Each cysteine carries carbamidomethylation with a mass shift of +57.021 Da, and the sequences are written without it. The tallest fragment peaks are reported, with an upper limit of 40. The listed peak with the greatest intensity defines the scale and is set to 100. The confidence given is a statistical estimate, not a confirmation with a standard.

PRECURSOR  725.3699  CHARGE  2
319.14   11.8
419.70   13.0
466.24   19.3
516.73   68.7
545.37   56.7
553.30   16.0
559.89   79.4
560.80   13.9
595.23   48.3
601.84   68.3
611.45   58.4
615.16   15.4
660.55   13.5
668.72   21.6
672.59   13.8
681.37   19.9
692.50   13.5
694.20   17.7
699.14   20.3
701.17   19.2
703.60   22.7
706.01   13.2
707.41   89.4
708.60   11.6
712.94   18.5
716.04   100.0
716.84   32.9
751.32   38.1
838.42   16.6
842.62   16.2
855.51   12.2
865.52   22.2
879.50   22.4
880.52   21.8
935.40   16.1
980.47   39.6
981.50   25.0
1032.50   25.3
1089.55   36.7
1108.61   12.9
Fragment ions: 319.14 -> y(3) +GSR; 466.24 -> y(4) +F; 595.23 -> y(5) +E; 694.20 -> y(6) +V; 751.32 -> y(7) +G; 879.50 -> y(8) +Q; 980.47 -> y(9) +T; 1108.61 -> y(10) +Q; 611.45 -> y(11)²⁺ +L; 855.51 -> b(8); 553.30 -> b(5)-H2O; 681.37 -> b(6)-H2O; 838.42 -> b(8)-NH3; 716.04 -> precursor-H2O²⁺; 981.50 -> y(9) isotope
Candidates, best first:
#1 EVLQTQGVEFGSR (confidence 99%)
PTMs: none
Calculated mass: 1448.7260 Da
Error: -0.5 ppm
Explained intensity: 38%
Protein match: trans-cinnamate 4-monooxygenase (KP509_14G080000, A0A8T2T9K2)
Measured neutral mass: 1448.725 Da
Order taken from the database: E1-V2, G11-R13

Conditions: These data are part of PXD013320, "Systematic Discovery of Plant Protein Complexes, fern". Material from Ceratopteris richardii was analysed. The protein sample was treated with trypsin for digestion. The instrument was Orbitrap Fusion. Fragments were measured at unit resolution, so match them within 0.5 m/z.